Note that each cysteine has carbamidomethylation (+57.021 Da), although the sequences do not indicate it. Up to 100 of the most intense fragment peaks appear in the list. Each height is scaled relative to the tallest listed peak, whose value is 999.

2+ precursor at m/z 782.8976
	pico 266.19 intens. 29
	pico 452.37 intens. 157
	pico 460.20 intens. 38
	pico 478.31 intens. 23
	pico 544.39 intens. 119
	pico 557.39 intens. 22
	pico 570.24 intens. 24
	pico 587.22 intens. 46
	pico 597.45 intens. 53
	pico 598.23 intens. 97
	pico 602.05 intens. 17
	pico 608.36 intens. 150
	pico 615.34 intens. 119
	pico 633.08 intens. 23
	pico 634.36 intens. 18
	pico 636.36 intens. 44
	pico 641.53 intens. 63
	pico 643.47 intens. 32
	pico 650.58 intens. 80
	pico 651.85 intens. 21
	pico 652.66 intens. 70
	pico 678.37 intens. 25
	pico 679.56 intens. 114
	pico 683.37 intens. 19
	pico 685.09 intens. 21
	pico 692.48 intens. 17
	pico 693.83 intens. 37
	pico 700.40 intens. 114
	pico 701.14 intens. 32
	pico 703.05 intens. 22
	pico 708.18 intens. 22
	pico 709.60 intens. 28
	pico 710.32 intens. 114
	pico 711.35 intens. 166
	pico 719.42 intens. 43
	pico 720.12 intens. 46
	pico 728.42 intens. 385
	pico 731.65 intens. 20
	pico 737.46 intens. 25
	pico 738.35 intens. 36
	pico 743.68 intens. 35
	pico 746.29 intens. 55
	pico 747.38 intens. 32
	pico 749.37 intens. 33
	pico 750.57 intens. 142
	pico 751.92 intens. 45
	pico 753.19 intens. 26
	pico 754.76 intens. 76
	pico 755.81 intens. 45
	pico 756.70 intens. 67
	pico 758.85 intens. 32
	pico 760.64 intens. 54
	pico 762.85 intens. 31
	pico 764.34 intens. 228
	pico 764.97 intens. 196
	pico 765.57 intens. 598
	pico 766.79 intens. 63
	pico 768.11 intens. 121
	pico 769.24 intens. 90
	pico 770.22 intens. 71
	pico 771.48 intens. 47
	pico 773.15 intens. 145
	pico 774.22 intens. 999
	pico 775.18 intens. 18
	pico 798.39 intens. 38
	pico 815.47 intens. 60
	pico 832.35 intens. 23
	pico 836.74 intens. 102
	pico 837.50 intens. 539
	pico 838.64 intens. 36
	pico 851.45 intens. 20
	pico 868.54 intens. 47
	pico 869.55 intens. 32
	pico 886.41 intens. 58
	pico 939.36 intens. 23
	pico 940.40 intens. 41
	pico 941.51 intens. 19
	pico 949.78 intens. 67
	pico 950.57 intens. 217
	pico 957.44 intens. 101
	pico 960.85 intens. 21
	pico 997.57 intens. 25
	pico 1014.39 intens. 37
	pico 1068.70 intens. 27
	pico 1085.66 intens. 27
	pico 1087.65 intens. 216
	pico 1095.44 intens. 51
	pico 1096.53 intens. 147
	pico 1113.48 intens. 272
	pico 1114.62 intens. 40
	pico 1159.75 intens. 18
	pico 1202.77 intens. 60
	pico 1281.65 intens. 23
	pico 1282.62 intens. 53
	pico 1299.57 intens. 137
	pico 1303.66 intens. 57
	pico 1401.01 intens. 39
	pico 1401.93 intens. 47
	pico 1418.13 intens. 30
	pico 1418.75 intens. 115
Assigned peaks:
266.19  y(2)
452.37  y(3)
460.20  b(4)-H2O
478.31  b(4)
544.39  y(10)++
587.22  a(5)
598.23  b(5)-NH3
608.36  y(5)
615.34  b(5)
650.58  b(12)++
679.56  y(6)
700.40  a(6)
710.32  b(6)-H2O
711.35  b(6)-NH3
728.42  b(6)
750.57  y(7)
774.22  prec-H2O++
815.47  b(7)
837.50  y(8)
838.64  y(8) 13C
886.41  b(8)
939.36  b(9)-H2O
950.57  y(9)
957.44  b(9)
1014.39  b(10)
1087.65  y(10)
1095.44  b(11)-H2O
1096.53  b(11)-NH3
1113.48  b(11)
1114.62  b(11) 13C
1202.77  y(11)
1281.65  b(12)-H2O
1299.57  b(12)
1303.66  y(12)
Top candidate: CTTDHISAAGVWLK[+6.0201]
Conf.: confident, 99%
Lower-ranked matches: nothing close
Mods: a heavy SILAC label on K14
Error: -0.3 ppm
Bonds covered: 11 of 13
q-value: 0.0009
Protein match: Homocitrate dehydratase, mitochondrial (ACO2, P39533)
Location: 595-608
Taxon: Saccharomyces cerevisiae
Residues whose order the peaks leave open: C1-T2, L13-K14

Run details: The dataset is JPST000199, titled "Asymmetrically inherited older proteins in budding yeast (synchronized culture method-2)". The sample analysed here came from Saccharomyces cerevisiae. Sample conditions: run type: fraction series; material: mother cells; time: one synchronized cell cycle from virgin G1 cells; fraction: 14. Proteins were digested with trypsin. Measured on LTQ Orbitrap. Fragment m/z values are accurate only to about 0.5.